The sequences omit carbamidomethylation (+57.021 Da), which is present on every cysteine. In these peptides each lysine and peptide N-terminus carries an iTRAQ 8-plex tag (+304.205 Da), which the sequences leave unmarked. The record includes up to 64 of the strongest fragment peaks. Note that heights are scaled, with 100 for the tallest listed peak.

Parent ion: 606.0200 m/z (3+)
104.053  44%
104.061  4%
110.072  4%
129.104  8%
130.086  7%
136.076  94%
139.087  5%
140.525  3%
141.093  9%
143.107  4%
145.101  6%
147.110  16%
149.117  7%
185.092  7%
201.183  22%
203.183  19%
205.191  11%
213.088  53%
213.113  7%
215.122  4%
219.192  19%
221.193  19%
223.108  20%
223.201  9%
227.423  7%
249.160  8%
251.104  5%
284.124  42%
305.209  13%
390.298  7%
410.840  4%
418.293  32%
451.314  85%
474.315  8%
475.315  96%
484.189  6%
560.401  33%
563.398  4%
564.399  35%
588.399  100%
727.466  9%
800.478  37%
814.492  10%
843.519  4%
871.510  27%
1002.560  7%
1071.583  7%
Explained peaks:
y1 +K 451.31
y2 +I 564.40
y3 +Y 727.47
y4 +S 814.49
b1 +L 418.29
b2 +G 475.32
b3 +I 588.40
b5 +PD 800.48
b6 +A 871.51
b7 +M 1002.56
b8-H2O 1071.58
a1 390.30
a3 560.40
a6 843.52
internal PD-CO 185.09
internal PD 213.09
internal SY-CO 223.11
internal SY 251.10
internal PDA 284.12
imm M 104.05
imm Y 136.08
cleaved tag 305.21
Shortlist: {"LGIPDAMSYIK": "99%"}
PTMs: only the fixed ones
Calculated mass: 1815.0426 Da
Error: -2.4 ppm
Bonds covered: 9 of 10
Neutral mass: 1815.038 Da

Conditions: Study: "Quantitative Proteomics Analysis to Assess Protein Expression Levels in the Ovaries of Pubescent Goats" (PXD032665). Sample organism: Capra hircus. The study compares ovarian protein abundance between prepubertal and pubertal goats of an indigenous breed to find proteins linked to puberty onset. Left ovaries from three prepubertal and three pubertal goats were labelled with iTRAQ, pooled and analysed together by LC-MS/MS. The sample: strain: Anhui white goat; material: ovary; itraq mix: prepubertal and pubertal ovaries. The peptides come from proteins digested with trypsin. Data acquired on Q Exactive HF.